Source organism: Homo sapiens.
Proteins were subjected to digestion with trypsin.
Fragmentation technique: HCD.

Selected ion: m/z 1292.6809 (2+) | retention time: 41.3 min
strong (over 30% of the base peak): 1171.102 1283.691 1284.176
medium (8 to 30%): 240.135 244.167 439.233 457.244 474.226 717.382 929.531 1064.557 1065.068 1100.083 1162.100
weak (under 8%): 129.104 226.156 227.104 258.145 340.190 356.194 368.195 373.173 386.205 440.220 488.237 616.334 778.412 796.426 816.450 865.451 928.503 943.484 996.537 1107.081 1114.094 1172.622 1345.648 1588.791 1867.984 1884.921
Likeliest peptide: EKQAPELSLSSQDLELVTKEDPK (prob. 99%)
PTMs: none
Calculated monoisotopic mass: 2583.3279 Da
Precursor error: +7.5 ppm
Protein match: DNA fragmentation factor subunit alpha (DFFA, O00273)
Residues: 247-269
Taxon: Homo sapiens
Neutral mass: 2583.347 Da
Residues whose order the peaks leave open: E1-K2, P5-L7, S8-L9, S10-E15, E20-D21, P22-K23
Annotation: 129.104 [y1-H2O], 226.156 [y2-H2O], 227.104 [internal PE], 240.135 [b2-H2O], 244.167 [y2], 258.145 [b2], 340.190 [internal PEL], 368.195 [b3-H2O], 373.173 [internal KED], 386.205 [b3], 439.233 [b4-H2O], 440.220 [b4-NH3], 457.244 [b4], 474.226 [internal TKED], 488.237 [y4], 616.334 [y5], 717.382 [y6], 778.412 [b7-H2O], 796.426 [b7], 816.450 [y7], 865.451 [b8-H2O], 929.531 [y8], 996.537 [b9], 1064.557 [y19 2+], 1065.068 [y19 2+ isotope], 1100.083 [y20 2+], 1162.100 [b21-H2O 2+], 1171.102 [b21 2+], 1283.691 [prec-H2O 2+], 1284.176 [prec-NH3 2+], 1588.791 [y14], 1867.984 [b17]